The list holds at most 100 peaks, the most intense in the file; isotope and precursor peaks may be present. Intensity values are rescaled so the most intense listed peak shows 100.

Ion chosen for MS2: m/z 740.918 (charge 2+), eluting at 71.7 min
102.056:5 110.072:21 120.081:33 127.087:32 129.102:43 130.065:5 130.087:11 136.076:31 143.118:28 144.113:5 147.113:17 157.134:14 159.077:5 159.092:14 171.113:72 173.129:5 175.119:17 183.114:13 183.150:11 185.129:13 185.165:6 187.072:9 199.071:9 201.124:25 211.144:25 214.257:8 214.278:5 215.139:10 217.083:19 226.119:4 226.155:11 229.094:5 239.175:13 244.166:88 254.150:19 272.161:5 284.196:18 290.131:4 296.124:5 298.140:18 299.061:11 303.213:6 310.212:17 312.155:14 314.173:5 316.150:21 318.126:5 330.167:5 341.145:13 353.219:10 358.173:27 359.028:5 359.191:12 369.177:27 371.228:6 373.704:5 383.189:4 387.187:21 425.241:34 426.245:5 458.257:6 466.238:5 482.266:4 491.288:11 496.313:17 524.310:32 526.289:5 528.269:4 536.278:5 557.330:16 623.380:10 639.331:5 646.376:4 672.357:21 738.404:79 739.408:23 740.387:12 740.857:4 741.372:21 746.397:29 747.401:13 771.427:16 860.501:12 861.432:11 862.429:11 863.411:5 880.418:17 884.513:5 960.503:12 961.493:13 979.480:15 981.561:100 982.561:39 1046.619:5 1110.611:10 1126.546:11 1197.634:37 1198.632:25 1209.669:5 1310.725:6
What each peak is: 981.561 is y9, 244.166 is y2, 171.113 is b2, 129.102 is y1-H2O, 982.561 is y9 isotope, 1197.634 is y11, 425.241 is int PLVD, 524.310 is int PLVDV, 143.118 is a2, 1198.632 is y11 isotope, 672.357 is y6, 254.150 is int AIS-H2O, 284.196 is b3, 310.212 is int PLV, 147.113 is y1, 557.330 is y5, 771.427 is y7, 312.155 is int VDP, 359.191 is y3, 491.288 is y9 2+, 226.155 is y2-H2O, 130.087 is y1-NH3, 1110.611 is y10, 623.380 is int PLVDVV, 353.219 is b4-H2O, 458.257 is y4, 371.228 is b4, 1310.725 is y12, 272.161 is int AIS, 314.173 is int VDV, 884.513 is y8, 426.245 is int PLVD isotope, 102.056 is Imm-E, 330.167 is int ISE, 482.266 is b5-H2O
Proposed peptides:
  VAISEPLVDVVDPK	high
Theoretical neutral mass: 1479.8185 Da; Share of listed intensity explained: 47%; Backbone bonds with an ion: 12 of 13; Protein's organism: Dreissena polymorpha; Residues whose order the peaks leave open: V1-A2

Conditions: Sample organism: Dreissena polymorpha. The proteins underwent trypsin digestion. The mass spectrometer was Q Exactive HF.